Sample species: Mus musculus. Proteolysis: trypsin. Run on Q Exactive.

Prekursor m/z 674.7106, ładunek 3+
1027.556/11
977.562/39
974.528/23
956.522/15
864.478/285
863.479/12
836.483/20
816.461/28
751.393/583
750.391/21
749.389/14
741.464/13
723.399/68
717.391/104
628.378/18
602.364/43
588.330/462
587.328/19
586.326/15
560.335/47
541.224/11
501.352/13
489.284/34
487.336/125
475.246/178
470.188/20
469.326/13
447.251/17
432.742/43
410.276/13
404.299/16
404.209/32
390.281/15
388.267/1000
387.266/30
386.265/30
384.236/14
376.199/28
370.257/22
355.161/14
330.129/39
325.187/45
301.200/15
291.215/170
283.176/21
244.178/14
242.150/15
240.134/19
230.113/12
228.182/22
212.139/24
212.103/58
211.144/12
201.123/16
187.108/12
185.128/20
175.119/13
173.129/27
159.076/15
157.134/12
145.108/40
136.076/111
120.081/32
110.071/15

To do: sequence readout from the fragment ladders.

A precursor at m/z 674.7106 with charge 3+ means a neutral mass of 2021.110 Da.

The y series goes from the C-terminus, and its starting value is water plus a proton (19.018):
y1 291.215: +272.197 = K(+144.10)
y2 388.267: +97.052 = P
y3 487.336: +99.069 = V
y4 602.364: +115.028 = D
y5 717.391: +115.027 = D
y6 816.461: +99.070 = V
y8 974.528: +158.067 = a mass that would fit A + S, or G + T
From the final y ion to the whole peptide (MH+): 1047.59 = an open gap

b series (read from the N-terminus; start 1.007, a proton):
b1 244.178: +243.171 = V with the terminal +144.10
b2 404.209: +160.031 = C(+57.02)
b3 475.246: +71.037 = A
b4 588.330: +113.084 = L/I
b5 751.393: +163.063 = Y
b6 864.478: +113.085 = L/I
b7 977.562: +113.084 = L/I

Given the precursor mass, the b ion at 977.562 and the y ion at 974.528 break bonds that are 71.03 apart: A

Partial sequence: [+144.1021]-VC[+57.0215]ALYLLA[gap 158.067]VDDVPK[+144.1021]. L is written for L/I.

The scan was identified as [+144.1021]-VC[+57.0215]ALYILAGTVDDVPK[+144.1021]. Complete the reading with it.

GT weighs 158.069, for the gap of 158.067.
Peptide mass: 2021.111 Da (calculated).

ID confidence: 0.99
Fragment matches: 136.076 [imm. Y], 145.108 [cleaved tag], 157.134 [internal-AL-CO], 159.076 [internal-GT], 173.129 [internal-TV-CO], 185.128 [internal-AL], 201.123 [internal-TV], 212.103 [internal-AGT-H2O], 230.113 [internal-AGT], 242.150 [internal-LAG], 244.178 [b1], 291.215 [y1], 330.129 [internal-VDD], 370.257 [y2-H2O], 388.267 [y2], 404.209 [b2], 447.251 [a3], 469.326 [y3-H2O], 475.246 [b3], 487.336 [y3], 560.335 [a4], 588.330 [b4], 602.364 [y4], 717.391 [y5], 723.399 [a5], 751.393 [b5], 816.461 [y6], 836.483 [a6], 864.478 [b6], 956.522 [y8-H2O], 974.528 [y8], 977.562 [b7], 1027.556 [y9-H2O]